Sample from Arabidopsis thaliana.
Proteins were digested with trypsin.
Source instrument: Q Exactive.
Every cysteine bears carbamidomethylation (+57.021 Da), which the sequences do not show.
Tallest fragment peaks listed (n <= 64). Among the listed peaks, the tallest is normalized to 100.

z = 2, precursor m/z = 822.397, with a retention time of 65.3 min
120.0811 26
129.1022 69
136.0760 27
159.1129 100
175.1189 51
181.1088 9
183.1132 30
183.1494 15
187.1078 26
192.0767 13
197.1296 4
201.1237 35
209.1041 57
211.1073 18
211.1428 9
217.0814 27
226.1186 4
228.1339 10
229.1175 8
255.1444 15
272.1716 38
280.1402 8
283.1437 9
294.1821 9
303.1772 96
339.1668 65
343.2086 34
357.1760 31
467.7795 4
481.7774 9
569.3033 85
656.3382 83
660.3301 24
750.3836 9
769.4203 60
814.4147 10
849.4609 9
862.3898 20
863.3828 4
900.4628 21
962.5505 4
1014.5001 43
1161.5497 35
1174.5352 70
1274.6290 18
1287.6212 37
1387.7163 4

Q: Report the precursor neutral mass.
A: The neutral mass is 1642.779 Da, from (m/z − 1.00728) × 2.

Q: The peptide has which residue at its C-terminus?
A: R = arginine.

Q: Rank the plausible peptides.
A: EVQLCNMLSPEAPR
Confidence in the match: very strong

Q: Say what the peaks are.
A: {"y1": 175.1189, "a2": 201.1237, "b2-H2O": 211.1073, "int VQ": 228.1339, "b2": 229.1175, "y2-NH3": 255.1444, "y2": 272.1716, "b3-H2O": 339.1668, "y3": 343.2086, "b3": 357.1760, "y5": 569.3033, "y6": 656.3382, "y7": 769.4203, "y8": 900.4628, "y9": 1014.5001, "y10": 1174.5352, "y11": 1287.6212}

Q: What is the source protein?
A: ceramide glucosyltransferase (AT9943_LOCUS7168, A0A7G2EAA4), residues 406 to 419 (not unique: other genes encoding it, 2).

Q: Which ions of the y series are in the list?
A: y1, y2, y3, y5, y6, y7, y8, y9, y10 and y11.

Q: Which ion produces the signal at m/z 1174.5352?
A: The ion y10 gives the peak at m/z 1174.5352; it corresponds to the last 10 residues (CNMLSPEAPR), charge 1+.